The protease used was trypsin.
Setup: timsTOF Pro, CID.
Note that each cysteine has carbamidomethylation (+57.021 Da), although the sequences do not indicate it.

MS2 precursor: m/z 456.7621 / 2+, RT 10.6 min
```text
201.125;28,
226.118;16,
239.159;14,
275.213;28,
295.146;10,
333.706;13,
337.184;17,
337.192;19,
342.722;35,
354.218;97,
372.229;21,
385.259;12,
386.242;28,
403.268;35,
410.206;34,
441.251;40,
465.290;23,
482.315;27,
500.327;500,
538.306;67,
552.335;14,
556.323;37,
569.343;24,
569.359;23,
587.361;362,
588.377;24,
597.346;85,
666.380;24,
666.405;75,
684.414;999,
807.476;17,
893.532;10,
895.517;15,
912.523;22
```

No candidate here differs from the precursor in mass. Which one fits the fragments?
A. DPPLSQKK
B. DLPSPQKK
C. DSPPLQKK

Candidate B: DLPSPQKK. Matched fragment ions of the b and y series: 2 for A, 5 for B and 2 for C.

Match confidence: 99%
Assignments: 201.125 is a2+, 275.213 is y2+, 333.706 is y6-H2O++, 354.218 is PQK internal, 385.259 is y3-H2O+, 386.242 is y3-NH3+, 403.268 is y3+, 441.251 is SPQK internal, 482.315 is y4-H2O+, 500.327 is y4+, 538.306 is PSPQK internal, 587.361 is y5+, 666.405 is y6-H2O+, 684.414 is y6+, 912.523 is prec+